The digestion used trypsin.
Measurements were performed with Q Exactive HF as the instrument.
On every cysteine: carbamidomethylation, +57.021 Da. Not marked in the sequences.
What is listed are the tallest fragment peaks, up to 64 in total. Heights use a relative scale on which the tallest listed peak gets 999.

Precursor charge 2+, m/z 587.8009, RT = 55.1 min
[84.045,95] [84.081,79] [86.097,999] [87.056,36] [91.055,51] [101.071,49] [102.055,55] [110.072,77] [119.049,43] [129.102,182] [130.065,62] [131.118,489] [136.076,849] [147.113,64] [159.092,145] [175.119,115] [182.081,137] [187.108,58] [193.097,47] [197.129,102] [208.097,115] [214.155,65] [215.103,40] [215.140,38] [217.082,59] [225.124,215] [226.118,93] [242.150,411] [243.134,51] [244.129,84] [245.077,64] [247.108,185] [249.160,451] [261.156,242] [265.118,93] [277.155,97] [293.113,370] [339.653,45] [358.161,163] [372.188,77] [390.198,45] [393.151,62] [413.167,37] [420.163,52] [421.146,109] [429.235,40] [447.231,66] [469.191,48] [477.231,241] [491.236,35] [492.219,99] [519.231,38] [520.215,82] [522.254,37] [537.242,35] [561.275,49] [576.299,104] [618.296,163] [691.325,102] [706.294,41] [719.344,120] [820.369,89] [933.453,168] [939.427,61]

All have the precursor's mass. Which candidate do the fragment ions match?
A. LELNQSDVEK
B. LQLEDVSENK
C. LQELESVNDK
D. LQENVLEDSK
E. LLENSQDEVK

It's B: LQLEDVSENK. b and y ions that find a matching peak: 2 for A, 9 for B, 4 for C, 3 for D and 1 for E.

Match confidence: almost certain
Peak assignments: 147.113 is y1; 261.156 is y2; 390.198 is y3; 477.231 is y4; 576.299 is y5; 691.325 is y6; 820.369 is y7; 933.453 is y8; 242.150 is b2; 129.102 is y1-H2O; 244.129 is y2-NH3; 372.188 is y3-H2O; 522.254 is y9-H2O^2; 225.124 is b2-NH3; 214.155 is a2; 358.161 is LED internal; 84.045 is immonium E-H2O; 84.081 is immonium K-NH3; 86.097 is immonium L/I; 87.056 is immonium N; 101.071 is immonium Q; 102.055 is immonium E